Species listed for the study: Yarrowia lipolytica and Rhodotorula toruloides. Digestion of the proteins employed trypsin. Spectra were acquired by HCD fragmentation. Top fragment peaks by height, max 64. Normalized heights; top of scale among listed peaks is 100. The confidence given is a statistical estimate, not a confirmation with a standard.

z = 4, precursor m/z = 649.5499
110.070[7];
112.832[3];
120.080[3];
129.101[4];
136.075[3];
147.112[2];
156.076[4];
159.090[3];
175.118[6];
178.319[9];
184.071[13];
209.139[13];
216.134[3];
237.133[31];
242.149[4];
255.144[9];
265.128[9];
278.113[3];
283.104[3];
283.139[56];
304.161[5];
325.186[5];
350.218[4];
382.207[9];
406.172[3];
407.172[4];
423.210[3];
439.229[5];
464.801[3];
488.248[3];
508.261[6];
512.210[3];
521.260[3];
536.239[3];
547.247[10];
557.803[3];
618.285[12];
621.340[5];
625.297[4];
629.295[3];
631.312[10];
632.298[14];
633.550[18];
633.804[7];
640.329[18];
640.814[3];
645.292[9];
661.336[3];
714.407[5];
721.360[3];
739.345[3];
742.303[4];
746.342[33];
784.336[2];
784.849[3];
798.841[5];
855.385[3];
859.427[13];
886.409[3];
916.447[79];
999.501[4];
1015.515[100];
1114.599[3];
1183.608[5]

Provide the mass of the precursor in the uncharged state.
Taking the proton mass 1.00728 off the m/z and then multiplying by 4 gives 2594.170 Da.

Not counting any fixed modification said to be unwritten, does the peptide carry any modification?
Yes; oxidation on M8.

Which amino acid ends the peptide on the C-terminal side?
R (arginine).

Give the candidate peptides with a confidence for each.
{"NYRESYGM[Oxidation]HASNGILFNHESPR": "99%"}

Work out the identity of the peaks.
y1: 175.118
y4: 488.248
y5: 625.297
y6: 739.345
y7: 886.409
y8: 999.501
y13++: 721.360
b2: 278.113
b6++: 407.172
b13++: 742.303
b14++: 798.841
b15++: 855.385
b19+++: 746.342
y2-NH3: 255.144
y11-NH3++: 633.804
precursor-CH4SO++++: 633.550
precursor-NH3++++: 645.292
H immonium: 110.070
F immonium: 120.080
Y immonium: 136.075

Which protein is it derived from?
GDP-mannose 4,6 dehydratase (Rt10032_c02g1078, A0A511K9P0, Rhodotorula toruloides), residues 218 to 239; it is shared, with other genes numbering 2.

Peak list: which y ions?
y1, y4, y5, y6, y7, y8 and y13.